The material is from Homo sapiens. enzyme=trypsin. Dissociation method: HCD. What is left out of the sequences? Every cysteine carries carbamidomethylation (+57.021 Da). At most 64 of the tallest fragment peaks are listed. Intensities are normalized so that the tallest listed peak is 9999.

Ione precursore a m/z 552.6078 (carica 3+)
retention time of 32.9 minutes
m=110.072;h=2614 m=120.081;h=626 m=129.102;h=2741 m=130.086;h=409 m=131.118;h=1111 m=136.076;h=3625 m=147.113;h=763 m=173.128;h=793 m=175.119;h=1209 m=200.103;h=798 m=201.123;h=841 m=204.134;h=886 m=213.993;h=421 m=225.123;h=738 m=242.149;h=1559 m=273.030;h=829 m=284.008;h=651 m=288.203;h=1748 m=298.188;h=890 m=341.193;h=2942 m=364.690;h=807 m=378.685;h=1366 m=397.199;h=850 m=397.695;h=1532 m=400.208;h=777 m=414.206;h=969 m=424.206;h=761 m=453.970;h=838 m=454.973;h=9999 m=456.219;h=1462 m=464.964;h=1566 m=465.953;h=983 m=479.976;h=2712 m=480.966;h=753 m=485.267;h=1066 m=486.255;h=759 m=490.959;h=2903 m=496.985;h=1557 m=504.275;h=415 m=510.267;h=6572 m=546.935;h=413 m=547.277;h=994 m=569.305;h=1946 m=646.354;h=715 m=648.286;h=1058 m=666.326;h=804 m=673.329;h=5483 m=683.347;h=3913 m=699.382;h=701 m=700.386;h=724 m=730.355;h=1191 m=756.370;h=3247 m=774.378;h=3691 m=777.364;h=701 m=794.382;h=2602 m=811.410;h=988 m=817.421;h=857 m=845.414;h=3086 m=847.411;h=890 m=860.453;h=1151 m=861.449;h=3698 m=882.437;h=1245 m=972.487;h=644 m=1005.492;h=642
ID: [+42.0106]-VRPDYTAQNLDHGK (0.99)
PTMs: acetylation on the N-terminus; Chemical formula: C71H110N22O24; Intensity explained: 53%; Cleavages seen: 11 of 13; Protein: Small ribosomal subunit protein mS34 (MRPS34, P82930); Protein positions: 100-113; Protein's organism: Homo sapiens
Matched peaks: 510.267 [b4] | 673.329 [b5] | 683.347 [y6] | 774.378 [b6] | 136.076 [imm Y] | 756.370 [b6-H2O] | 845.414 [b7] | 341.193 [y3] | 129.102 [y1-H2O] | 110.072 [imm H] | 794.382 [y7-NH3] | 569.305 [y5] | 397.695 [y7-NH3^2+] | 456.219 [y4] | 378.685 [b6-H2O^2+] | 882.437 [y8] | 811.410 [y7] | 414.206 [b7-H2O^2+] | 298.188 [b2] | 204.134 [y2] | 817.421 [a7] | 397.199 [y7-H2O^2+] | 666.326 [y6-NH3] | 200.103 [internal-AQ] | 147.113 [y1] | 546.935 [parent-NH3^3+] | 130.086 [y1-NH3]